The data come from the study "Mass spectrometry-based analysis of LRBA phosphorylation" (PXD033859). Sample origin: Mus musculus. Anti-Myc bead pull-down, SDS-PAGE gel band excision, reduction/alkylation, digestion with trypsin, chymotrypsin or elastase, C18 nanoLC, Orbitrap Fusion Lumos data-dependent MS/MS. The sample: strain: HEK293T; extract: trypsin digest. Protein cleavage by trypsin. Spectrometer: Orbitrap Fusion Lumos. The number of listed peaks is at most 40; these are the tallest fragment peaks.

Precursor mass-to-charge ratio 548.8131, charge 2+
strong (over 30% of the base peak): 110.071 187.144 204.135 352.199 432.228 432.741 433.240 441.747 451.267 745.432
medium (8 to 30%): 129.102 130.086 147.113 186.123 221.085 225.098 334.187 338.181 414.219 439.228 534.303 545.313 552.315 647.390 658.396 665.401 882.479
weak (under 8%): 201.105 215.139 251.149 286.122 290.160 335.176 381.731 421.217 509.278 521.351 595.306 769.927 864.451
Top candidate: TIHSLIPMGK, confident
Modified residues: none | Molecular formula: C49H85N13O13S | Monoisotopic mass: 1095.6111 Da | Taxon: Mus musculus
Assigned peaks: 432.228: y4+, 441.747: y8++, 187.144: a2+, 204.135: y2+, 110.071: Imm-H, 745.432: y7+, 433.240: y8-NH3++, 432.741: y8-H2O++, 352.199: b3+, 451.267: int. IHSL, 882.479: y8+, 147.113: y1+, 545.313: y5+, 129.102: y1-H2O+, 665.401: b6+, 186.123: y2-H2O+, 552.315: b5+, 225.098: int. HS, 534.303: b5-H2O+, 130.086: y1-NH3+, 338.181: int. IHS, 334.187: b3-H2O+, 658.396: y6+, 439.228: b4+, 414.219: y4-H2O+, 647.390: b6-H2O+, 421.217: b4-H2O+, 215.139: b2+, 286.122: int. PMG, 251.149: int. IH, 335.176: y3+, 381.731: b7++